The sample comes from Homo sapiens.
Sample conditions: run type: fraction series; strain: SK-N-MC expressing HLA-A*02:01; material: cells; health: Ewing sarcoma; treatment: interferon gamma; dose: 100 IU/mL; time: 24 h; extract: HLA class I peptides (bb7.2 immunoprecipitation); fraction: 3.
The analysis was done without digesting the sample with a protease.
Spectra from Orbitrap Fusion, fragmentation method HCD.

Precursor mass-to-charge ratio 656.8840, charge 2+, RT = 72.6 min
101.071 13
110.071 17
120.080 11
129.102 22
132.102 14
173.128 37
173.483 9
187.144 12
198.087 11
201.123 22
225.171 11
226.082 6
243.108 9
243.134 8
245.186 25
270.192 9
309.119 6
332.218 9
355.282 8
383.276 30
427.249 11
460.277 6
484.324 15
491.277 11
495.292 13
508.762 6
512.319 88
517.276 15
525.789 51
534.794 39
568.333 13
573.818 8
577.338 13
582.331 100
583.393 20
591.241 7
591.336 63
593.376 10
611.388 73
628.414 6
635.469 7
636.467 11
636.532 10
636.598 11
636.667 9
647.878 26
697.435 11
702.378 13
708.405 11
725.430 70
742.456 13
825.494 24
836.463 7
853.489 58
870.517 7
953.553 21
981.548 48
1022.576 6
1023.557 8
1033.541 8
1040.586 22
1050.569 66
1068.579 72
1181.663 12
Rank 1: RLLEVNQQSLL
Estimated confidence: firm, 99%
Mods: none; Chemical formula: C57H101N17O18; Calculated monoisotopic mass: 1311.7510 Da; Precursor error: +1.8 ppm; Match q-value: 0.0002; Protein's organism: Homo sapiens; Observed mass: 1311.753 Da; Order not fixed by the main ion series: R1-L2
Ion assignments:
- y1, 132.102
- y2, 245.186
- y3, 332.218
- y4, 460.277
- y6, 702.378
- b2, 270.192
- b3, 383.276
- b4, 512.319
- b5, 611.388
- b6, 725.430
- b7, 853.489
- b7++, 427.249
- b8, 981.548
- b8++, 491.277
- b9, 1068.579
- b9++, 534.794
- b10, 1181.663
- b10++, 591.336
- b4-NH3, 495.292
- b5-H2O, 593.376
- b6-NH3, 708.405
- b7-NH3, 836.463
- b9-H2O, 1050.569
- b9-H2O++, 525.789
- b10-H2O++, 582.331
- a3, 355.282
- a4, 484.324
- a5, 583.393
- a6, 697.435
- a7, 825.494
- a8, 953.553
- a9, 1040.586
- precursor-H2O++, 647.878
- internal SL-CO, 173.128
- internal SL, 201.123
- internal NQ, 243.108
- internal LE, 243.134
- Imm-Q, 101.071